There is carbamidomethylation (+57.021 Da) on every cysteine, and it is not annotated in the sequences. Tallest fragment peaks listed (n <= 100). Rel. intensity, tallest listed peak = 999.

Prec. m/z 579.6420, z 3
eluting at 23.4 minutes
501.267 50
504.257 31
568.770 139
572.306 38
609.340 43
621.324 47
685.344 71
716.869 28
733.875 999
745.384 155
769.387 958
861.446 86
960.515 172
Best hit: AKAPENFRVDYAISR
How sure: highly likely, 90%
Competing matches: -
Mods: none; Molecular formula: C77H121N23O23; Theoretical neutral mass: 1735.9006 Da; Intensity explained: 74%; Neutral mass: 1735.904 Da; Order not fixed by the main ion series: A1-K2, E5-D10, Y11-R15
Fragment ions: y5 at 609.340, y11++ at 685.344, y12++ at 733.875, y13++ at 769.387

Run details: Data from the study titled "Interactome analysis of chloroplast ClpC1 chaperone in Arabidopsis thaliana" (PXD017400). The origin of the sample is Arabidopsis thaliana. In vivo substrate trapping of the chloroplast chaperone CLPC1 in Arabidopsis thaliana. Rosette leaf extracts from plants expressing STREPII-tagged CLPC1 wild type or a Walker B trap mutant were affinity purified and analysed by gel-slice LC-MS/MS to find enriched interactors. Experimental condition: material: rosette leaf, StrepTactin affinity eluate. Protein cleavage by trypsin. Run on Q Exactive.